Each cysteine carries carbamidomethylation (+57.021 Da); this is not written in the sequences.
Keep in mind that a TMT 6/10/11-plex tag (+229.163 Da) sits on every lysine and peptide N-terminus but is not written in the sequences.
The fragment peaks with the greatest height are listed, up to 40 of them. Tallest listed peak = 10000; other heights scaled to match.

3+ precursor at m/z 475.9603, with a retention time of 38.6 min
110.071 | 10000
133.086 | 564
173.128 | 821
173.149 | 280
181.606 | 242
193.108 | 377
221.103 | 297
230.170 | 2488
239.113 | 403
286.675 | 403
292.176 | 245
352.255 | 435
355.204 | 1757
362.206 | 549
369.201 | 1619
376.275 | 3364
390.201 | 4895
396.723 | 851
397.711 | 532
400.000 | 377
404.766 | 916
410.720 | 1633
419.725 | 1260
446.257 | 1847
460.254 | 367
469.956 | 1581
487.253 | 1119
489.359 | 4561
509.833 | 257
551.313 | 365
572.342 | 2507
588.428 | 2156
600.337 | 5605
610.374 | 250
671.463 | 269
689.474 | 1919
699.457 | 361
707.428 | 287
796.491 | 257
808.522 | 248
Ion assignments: {"376.275": "y1 +K", "489.359": "y2 +L", "588.428": "y3 +V", "689.474": "y4 +T", "390.201": "b1 +C", "487.253": "b2 +P", "600.337": "b3 +L", "369.201": "b4²⁺ +H", "419.725": "b5²⁺ +T", "671.463": "y4-H2O", "808.522": "y5-H2O", "404.766": "y5-H2O²⁺", "509.833": "y7-H2O²⁺", "410.720": "b5-H2O²⁺", "460.254": "b6-H2O²⁺", "362.206": "a1", "572.342": "a3", "469.956": "precursor-H2O³⁺", "221.103": "int(HT-H2O)", "239.113": "int(HT)", "110.071": "Imm-H", "230.170": "cleaved tag"}
Top hit: CPLHTVLK, very high
Modifications: only the fixed ones; Chemical formula: C59[13C]8H114N14[15N]2O15S; Mass error: +0.8 ppm; Bonds covered: 7 of 7; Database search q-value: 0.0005; Precursor neutral mass: 1424.859 Da

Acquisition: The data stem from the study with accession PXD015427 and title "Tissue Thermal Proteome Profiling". The sample material stems from Rattus norvegicus. Proteolysis was carried out with trypsin. Acquisition details: instrument Q Exactive, fragmentation HCD.